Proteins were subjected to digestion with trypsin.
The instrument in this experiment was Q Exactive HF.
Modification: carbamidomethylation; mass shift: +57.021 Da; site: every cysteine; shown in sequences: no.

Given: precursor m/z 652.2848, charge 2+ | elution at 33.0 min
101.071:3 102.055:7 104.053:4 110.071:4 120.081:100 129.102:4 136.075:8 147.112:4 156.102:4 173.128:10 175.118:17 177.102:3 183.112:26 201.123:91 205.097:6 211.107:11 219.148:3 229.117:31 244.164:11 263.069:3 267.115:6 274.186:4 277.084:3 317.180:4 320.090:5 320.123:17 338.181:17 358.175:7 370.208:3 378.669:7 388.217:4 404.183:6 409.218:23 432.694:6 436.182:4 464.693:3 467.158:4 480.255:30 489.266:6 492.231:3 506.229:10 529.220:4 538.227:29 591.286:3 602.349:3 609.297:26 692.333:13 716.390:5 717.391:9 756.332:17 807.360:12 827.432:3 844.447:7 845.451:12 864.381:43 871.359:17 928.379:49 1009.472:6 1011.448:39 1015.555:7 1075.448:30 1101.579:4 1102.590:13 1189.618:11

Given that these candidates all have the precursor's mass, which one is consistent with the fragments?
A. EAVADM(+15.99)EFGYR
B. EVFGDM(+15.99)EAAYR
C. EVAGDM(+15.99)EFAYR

B.

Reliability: 0.99
Ions assigned:
102.06: a1
104.05: imm M
120.08: imm F
136.08: imm Y
175.12: y1
177.10: int. FG-CO
201.12: a2
205.10: int. FG
211.11: b2-H2O
229.12: b2
263.07: int. DM(+15.99)
277.08: int. M(+15.99)E
320.09: int. GDM(+15.99)
320.12: int. FGD
338.18: y2
358.18: b3-H2O
378.67: y6++
404.18: y7-CH4SO++
409.22: y3
432.69: y8-CH4SO++
436.18: y7++
464.69: y8++
467.16: int. FGDM(+15.99)
480.26: y4
506.23: y9-CH4SO++
529.22: y9-H2O++
538.23: y9++
591.29: y5-H2O
609.30: y5
692.33: y6-CH4SO
756.33: y6
807.36: y7-CH4SO
864.38: y8-CH4SO
871.36: y7
928.38: y8
1011.45: y9-CH4SO
1075.45: y9
Looks chimeric with: ISSGLQNLTGSPK [z=2] - y1 147.11, y2 244.16, y4 388.22, y5 489.27, y6 602.35, y7 716.39, y8 844.45, y11 1101.58